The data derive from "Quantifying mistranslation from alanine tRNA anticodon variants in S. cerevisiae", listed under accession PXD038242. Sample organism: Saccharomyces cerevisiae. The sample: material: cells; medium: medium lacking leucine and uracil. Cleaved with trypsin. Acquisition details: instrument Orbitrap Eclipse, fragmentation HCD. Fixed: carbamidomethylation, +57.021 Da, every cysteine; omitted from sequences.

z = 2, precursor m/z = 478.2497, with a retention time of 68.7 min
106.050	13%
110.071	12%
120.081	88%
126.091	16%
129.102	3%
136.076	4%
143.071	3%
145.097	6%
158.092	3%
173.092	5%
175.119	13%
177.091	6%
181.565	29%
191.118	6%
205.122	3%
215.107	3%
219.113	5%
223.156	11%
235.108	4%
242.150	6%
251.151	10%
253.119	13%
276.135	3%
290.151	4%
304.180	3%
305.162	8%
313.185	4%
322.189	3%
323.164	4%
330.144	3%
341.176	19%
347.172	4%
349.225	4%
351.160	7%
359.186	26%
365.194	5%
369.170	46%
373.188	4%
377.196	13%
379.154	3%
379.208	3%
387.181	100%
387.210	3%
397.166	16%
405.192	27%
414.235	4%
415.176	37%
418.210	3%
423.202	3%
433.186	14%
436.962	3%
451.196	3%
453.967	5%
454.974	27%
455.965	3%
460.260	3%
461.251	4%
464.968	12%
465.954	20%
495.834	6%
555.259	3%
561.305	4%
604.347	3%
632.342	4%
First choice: TAIQFAAFS
Certainty: 0.99
Modifications: none; Calculated monoisotopic mass: 954.4811 Da; Precursor error: +3.9 ppm; Bonds covered: 6 of 8; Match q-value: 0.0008; Organism: Saccharomyces cerevisiae; Neutral mass: 954.485 Da
Peaks accounted for:
m/z 106.050: y(1)
m/z 120.081: imm(F)
m/z 145.097: a(2)
m/z 173.092: b(2)
m/z 235.108: y(2)-H2O
m/z 253.119: y(2)
m/z 414.235: b(4)
m/z 561.305: b(5)
m/z 604.347: a(6)
m/z 632.342: b(6)